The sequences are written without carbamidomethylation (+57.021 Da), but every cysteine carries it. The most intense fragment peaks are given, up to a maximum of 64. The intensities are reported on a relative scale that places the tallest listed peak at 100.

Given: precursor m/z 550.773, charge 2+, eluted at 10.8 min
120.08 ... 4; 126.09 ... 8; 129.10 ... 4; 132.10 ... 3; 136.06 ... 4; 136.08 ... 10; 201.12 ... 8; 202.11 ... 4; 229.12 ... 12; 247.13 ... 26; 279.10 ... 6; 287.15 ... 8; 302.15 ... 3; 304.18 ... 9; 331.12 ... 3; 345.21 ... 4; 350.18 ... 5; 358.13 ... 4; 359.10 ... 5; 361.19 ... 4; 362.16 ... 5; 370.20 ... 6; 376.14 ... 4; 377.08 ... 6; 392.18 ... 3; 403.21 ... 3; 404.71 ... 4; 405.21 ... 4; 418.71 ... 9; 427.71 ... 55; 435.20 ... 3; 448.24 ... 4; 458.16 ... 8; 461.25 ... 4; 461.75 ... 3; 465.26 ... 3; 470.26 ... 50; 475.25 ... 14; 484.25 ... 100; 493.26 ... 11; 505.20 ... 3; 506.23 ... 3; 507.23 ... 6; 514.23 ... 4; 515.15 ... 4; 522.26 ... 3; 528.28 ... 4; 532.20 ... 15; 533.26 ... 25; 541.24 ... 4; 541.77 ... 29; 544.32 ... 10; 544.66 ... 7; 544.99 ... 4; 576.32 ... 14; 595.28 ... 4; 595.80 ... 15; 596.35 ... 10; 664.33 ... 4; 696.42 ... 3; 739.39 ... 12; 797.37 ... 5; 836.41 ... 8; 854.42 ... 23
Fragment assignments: Imm-F 120.08; Imm-Y 136.08; y2-H2O 229.12; y2 247.13; internal YD 279.10; b2-NH3 287.15; b2 304.18; b6-H2O++ 361.19; y3 362.16; b6++ 370.20; internal YDL 392.18; b7-H2O++ 418.71; b7++ 427.71; b4 448.24; b8-H2O++ 475.25; b8++ 484.25; precursor-H2O++ 541.77; b5 576.32; b6 739.39; y7 797.37; b7-H2O 836.41; b7 854.42
Match: FRSGKYDLD
Probability: 0.99
PTMs: none
Theoretical neutral mass: 1099.5298 Da
From protein: Alpha-enolase (ENO1, P06733)
Protein positions: 252-260
Residues the ladder does not order: F1-R2, S3-G4

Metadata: The sample comes from Homo sapiens. Recorded for this sample: strain: A375; material: melanoma cells; extract: MHC class I immunopeptides (mild acid elution); method: Orbitrap Astral, data dependent acquisition. No digest: the peptides were measured without adding a protease. Peptides were fragmented with HCD.